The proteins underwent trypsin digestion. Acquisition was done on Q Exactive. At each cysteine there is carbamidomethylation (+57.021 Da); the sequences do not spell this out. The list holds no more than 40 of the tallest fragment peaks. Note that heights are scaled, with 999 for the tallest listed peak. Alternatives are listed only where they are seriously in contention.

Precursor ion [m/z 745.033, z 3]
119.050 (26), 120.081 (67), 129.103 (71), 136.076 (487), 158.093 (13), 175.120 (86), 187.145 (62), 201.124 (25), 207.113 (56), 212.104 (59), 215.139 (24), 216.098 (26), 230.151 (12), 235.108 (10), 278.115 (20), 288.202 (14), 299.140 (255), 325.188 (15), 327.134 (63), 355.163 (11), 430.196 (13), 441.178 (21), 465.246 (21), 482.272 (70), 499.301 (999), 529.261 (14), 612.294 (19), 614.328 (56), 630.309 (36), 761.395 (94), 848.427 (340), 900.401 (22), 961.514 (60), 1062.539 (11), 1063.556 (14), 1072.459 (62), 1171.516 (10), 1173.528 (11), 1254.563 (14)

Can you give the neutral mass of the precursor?
2232.077 Da, obtained as 3 × (m/z − 1.00728).

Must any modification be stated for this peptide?
Nope.

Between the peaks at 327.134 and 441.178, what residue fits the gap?
For a gap of 114.044, the match is asparagine (N), with residue mass 114.043.

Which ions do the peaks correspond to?
y1: 175.120
y2: 288.202
y4: 499.301
y5: 614.328
y6: 761.395
y7: 848.427
y8: 961.514
b2: 327.134
b3: 441.178
b7: 900.401
b9: 1072.459
b10: 1171.516
y1-NH3: 158.093
y4-NH3: 482.272
y11-NH3^2: 630.309
b11-H2O: 1254.563
a2: 299.140
internal TI-CO: 187.145
internal VT: 201.124
internal SF-CO: 207.113
internal PN: 212.104
internal TI: 215.139
internal NT: 216.098
internal TK: 230.151
internal SF: 235.108
internal YN: 278.115
internal PNI: 325.188
internal KEGD: 430.196
imm F: 120.081
imm Y: 136.076

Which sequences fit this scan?
YYNTTKEGDVTISFDPNIR (0.99)

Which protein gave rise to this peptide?
5'-nucleotidase, C-terminal domain protein (Modular protein) (FUT82_02800, A0A0B7GW18, Treponema phagedenis), residues 466 to 484.

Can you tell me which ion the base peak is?
m/z 499.301 is due to y4, that is, the last 4 residues (PNIR), charge 1+.